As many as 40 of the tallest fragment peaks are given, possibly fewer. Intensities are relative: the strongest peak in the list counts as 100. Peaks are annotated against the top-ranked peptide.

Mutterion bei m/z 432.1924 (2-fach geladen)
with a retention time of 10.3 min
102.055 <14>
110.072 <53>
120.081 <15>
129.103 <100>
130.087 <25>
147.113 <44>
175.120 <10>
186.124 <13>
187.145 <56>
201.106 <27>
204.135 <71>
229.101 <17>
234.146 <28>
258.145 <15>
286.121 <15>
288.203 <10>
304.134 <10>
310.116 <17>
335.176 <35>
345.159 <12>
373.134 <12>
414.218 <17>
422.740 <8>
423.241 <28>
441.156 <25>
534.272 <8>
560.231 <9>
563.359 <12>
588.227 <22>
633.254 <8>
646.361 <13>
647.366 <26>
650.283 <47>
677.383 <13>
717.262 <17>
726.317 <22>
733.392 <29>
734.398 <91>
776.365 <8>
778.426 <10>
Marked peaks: 147.113: y1, 726.317: y6, 310.116: b3, 441.156: b4, 588.227: b5, 129.103: y1-H2O, 130.087: y1-NH3, 258.145: y2-H2O, 560.231: a5, 102.055: Imm-E, 110.072: Imm-H, 120.081: Imm-F
Peptide: HGDMFEK 99%
PTMs: none
Chemical formula: C37H54N10O12S
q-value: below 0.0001
Organism: Nitratidesulfovibrio vulgaris
Measured neutral mass: 862.370 Da
Order taken from the database: G2-D3

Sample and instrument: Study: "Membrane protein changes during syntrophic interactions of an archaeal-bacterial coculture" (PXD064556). The study covers Nitratidesulfovibrio vulgaris str. Hildenborough and Methanococcus maripaludis S2. Experimental condition: material: whole cells; medium: CCMA medium, anaerobic, 37 °C; time: stationary phase. enzyme=trypsin. Acquisition: HCD on Orbitrap Exploris 480.